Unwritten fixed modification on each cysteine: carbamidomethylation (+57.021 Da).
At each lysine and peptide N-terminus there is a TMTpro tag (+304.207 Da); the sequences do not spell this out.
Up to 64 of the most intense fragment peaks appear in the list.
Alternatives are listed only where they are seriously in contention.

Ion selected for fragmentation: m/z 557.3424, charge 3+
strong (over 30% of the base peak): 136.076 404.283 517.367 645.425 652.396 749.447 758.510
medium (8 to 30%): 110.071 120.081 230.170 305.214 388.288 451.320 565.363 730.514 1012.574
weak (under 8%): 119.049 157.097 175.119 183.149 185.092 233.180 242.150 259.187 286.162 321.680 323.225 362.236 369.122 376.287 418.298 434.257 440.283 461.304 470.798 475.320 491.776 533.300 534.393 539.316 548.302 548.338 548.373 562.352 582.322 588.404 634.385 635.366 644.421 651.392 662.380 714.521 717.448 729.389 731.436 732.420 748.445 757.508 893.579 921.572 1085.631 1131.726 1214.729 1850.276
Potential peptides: {"VLQLYPSNK": "99%"}
Modified residues: only the fixed ones | Theoretical neutral mass: 1669.0060 Da | Precursor mass error: -0.4 ppm | Intensity explained: 74% | Backbone bonds with an ion: 8 of 8 | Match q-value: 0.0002 | Protein: Peptidyl-prolyl cis-trans isomerase FKBP4 (Fkbp4, Q9QVC8) | Location: 379-387 | Protein's organism: Rattus norvegicus | Stretches of unproven order: none
Peak assignments:
451.320  y1
565.363  y2
652.396  y3
749.447  y4
404.283  b1
517.367  b2
645.425  b3
758.510  b4
921.572  b5
548.338  y2-17
634.385  y3-18
635.366  y3-17
731.436  y4-18
732.420  y4-17
376.287  a1
730.514  a4
893.579  a5
157.097  int(PS-28)
185.092  int(PS)
242.150  int(LQ)
136.076  imm Y
305.214  whole tag

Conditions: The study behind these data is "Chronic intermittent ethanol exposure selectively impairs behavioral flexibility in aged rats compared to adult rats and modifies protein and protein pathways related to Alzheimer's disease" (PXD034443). Derived from Rattus norvegicus. Sample conditions: material: hippocampus; time: young adult (8 weeks old at start); tmt mix: ethanol gavage and water gavage rats; fraction: 22. Proteins were subjected to digestion with trypsin. Analysis was carried out on Q Exactive HF.